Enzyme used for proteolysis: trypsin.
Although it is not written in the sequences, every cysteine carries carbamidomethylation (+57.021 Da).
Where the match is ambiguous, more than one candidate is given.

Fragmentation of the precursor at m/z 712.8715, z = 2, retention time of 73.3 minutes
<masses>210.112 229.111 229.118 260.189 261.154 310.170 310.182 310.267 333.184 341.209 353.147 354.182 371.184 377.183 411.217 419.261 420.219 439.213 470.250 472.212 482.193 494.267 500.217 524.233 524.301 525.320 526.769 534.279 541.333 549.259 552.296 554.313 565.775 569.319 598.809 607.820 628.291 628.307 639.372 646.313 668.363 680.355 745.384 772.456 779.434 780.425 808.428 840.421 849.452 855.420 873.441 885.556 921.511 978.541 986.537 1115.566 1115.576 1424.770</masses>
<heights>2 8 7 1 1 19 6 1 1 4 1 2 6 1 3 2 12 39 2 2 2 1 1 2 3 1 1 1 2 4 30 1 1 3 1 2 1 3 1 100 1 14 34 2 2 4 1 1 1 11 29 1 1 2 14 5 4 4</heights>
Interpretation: [-17.0265]-QVVEIQVPESWK
P(correct): 99%
Not ruled out: -
Modifications: cyclisation to pyroglutamate on the N-terminus
Chemical formula: C66H101N15O20
Cleavages seen: 9 of 11
Measured neutral mass: 1423.728 Da
Order not shown by the fragments: Q1-V2, W11-K12
Fragment matches: 333.184 = y2; 420.219 = y3; 549.259 = y4; 646.313 = y5; 745.384 = y6; 873.441 = y7; 986.537 = y8; 1115.576 = y9; 607.820 = y10++; 310.182 = b3; 439.213 = b4; 552.296 = b5; 680.355 = b6; 779.434 = b7; 628.307 = y5-H2O; 855.420 = y7-H2O; 598.809 = y10-H2O++; 534.279 = b5-H2O; 524.301 = a5; 229.118 = int. VE